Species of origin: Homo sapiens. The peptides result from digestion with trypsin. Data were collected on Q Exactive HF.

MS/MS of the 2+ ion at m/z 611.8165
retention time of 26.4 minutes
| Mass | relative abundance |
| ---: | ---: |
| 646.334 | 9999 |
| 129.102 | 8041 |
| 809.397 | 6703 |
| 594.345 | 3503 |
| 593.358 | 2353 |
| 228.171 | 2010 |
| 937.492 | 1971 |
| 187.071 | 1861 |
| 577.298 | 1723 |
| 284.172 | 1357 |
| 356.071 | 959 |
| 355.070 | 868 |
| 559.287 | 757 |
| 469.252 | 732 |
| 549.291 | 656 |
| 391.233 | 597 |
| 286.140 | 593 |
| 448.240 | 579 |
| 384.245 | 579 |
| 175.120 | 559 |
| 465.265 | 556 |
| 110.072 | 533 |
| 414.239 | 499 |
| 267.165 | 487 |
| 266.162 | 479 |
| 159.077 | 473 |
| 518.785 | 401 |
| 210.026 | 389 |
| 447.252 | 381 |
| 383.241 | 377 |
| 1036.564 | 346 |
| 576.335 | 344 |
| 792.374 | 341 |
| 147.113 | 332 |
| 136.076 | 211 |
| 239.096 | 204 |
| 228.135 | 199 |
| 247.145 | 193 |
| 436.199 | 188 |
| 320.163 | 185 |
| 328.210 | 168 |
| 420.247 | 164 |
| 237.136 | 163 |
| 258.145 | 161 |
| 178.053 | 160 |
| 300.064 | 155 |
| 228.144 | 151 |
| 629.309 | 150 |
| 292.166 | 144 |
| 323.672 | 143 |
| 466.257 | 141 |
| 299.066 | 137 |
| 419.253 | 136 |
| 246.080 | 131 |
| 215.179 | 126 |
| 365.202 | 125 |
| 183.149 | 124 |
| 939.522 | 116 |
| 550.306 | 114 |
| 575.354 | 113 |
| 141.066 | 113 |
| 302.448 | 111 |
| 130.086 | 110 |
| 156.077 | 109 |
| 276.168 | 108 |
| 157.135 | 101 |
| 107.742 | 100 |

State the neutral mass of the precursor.
A neutral mass of 1221.618 Da follows from (m/z − 1.00728) × 2.

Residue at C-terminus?
The residue is arginine (R).

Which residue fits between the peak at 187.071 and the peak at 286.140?
The gap is 99.069, which matches valine (V), residue mass 99.068.

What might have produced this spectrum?
GEVKYPLC(cam)TR (99%)

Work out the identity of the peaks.
175.120: y1 +R | 276.168: y2 +T | 436.199: y3 +C(cam) | 549.291: y4 +L | 646.334: y5 +P | 323.672: y5(2+) | 809.397: y6 +Y | 937.492: y7 +K | 469.252: y7(2+) | 1036.564: y8 +V | 518.785: y8(2+) | 187.071: b2 +GE | 286.140: b3 +V | 414.239: b4 +K | 577.298: b5 +Y | 629.309: y5-NH3 | 792.374: y6-NH3 | 559.287: b5-H2O | 159.077: a2 | 258.145: a3 | 228.171: internal VK | 292.166: internal KY | 391.233: internal VKY | 136.076: immonium Y

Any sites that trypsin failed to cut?
Number missed: 1, directly after K4.